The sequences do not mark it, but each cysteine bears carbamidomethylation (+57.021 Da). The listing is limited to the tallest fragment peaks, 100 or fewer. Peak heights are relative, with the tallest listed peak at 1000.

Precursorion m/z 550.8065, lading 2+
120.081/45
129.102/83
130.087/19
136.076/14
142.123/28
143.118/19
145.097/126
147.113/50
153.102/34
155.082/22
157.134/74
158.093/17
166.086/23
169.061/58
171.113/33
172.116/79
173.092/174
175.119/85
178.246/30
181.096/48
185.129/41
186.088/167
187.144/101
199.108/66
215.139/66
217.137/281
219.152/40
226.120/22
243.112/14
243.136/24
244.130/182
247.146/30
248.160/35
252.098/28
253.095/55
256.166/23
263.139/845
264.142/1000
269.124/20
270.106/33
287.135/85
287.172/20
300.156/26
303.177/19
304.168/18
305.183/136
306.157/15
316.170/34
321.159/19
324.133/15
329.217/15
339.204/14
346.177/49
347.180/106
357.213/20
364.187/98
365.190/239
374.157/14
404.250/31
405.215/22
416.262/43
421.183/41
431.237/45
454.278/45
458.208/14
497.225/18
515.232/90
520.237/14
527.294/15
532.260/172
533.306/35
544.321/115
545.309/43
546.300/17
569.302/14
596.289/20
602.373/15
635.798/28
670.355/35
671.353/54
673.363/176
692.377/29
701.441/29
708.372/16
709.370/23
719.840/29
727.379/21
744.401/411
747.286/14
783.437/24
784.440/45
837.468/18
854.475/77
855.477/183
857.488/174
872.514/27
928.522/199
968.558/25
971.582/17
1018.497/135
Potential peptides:
1. TAALAELQQR, probability 99%
Modifications: none; Monoisotopic mass: 1099.5986 Da; Precursor error: -0.1 ppm; Backbone bonds with an ion: 8 of 9; Neutral mass: 1099.598 Da
Peak assignments: 744.401: y6, 928.522: y8, 244.130: b3, 673.363: y5, 857.488: y7, 173.092: b2, 145.097: a2, 544.321: y4, 364.187: y6-NH3(2+), 175.119: y1, 431.237: y3, 256.166: AAL internal, 226.120: b3-H2O, 155.082: b2-H2O, 727.379: y6-NH3, 357.213: b4, 303.177: y2, 158.093: y1-NH3, 329.217: a4, 527.294: y4-NH3, 339.204: b4-H2O
Likely also present: MIAITDHGLK, 2+, precursor 549.80. Ions: 147.113: y1, 316.170: b3, 454.278: y4, 569.302: y5, 670.355: y6, 783.437: y7, 854.475: y8

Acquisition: organism=Moorella thermoacetica ATCC 39073. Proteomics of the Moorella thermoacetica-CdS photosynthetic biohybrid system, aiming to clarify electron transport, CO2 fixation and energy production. Digested with trypsin. Instrument used: Orbitrap Fusion Lumos. Fragmentation used: HCD.